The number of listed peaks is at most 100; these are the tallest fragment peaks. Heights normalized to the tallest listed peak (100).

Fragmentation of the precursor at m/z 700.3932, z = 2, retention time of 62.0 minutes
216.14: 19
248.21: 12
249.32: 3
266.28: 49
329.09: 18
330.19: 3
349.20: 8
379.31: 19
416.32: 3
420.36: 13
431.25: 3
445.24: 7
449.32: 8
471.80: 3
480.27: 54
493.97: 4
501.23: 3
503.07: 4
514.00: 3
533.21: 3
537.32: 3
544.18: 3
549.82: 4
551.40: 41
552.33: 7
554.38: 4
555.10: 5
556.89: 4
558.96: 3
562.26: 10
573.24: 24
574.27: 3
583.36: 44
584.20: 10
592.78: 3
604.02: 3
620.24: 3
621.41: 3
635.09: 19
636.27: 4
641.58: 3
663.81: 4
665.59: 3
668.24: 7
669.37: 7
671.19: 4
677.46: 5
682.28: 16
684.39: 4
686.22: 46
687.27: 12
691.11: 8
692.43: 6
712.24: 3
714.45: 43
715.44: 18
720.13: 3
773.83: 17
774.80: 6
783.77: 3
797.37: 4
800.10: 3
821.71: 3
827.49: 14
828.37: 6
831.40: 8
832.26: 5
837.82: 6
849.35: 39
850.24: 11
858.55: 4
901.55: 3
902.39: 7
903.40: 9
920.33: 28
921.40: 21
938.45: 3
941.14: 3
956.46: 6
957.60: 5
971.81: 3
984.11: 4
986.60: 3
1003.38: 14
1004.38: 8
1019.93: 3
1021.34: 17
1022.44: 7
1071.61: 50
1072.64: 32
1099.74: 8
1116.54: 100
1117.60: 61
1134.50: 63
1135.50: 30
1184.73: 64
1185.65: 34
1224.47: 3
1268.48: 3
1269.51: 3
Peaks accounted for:
ion	m/z
b2	216.14
y2-18	248.21
y2	266.28
b3	329.09
y3	379.31
a4	416.32
y4	480.27
y5	551.40
y5 isotope	552.33
b5-18	555.10
b5	573.24
b5 isotope	574.27
b11(2+)	635.09
b6-18	668.24
b6	686.22
b6 isotope	687.27
y6	714.45
y6 isotope	715.44
y7	827.49
y7 isotope	828.37
b7-18	831.40
b7	849.35
b7 isotope	850.24
b8-18	902.39
b8-17	903.40
b8	920.33
b8 isotope	921.40
y8	956.46
b9-18	1003.38
b9-18 isotope	1004.38
b9	1021.34
b9 isotope	1022.44
y9	1071.61
y9 isotope	1072.64
b10-18	1116.54
b10-18 isotope	1117.60
b10	1134.50
b10 isotope	1135.50
y10	1184.73
y10 isotope	1185.65
Sequence: SQIDELYATIK(+6.02)I - 0.99
Modified residues: a heavy SILAC label on K11
Error: +1.2 ppm
Matched intensity: 76%
Backbone bonds with an ion: 10 of 11
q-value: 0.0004

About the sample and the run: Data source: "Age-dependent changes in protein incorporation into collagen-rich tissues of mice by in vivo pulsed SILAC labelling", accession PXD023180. Taxonomy: Mus musculus. The sample: treatment: pulsed SILAC heavy lysine diet. The proteins underwent trypsin digestion. Fragmentation mode: CID. Fragments were measured at unit resolution, so match them within 0.5 m/z.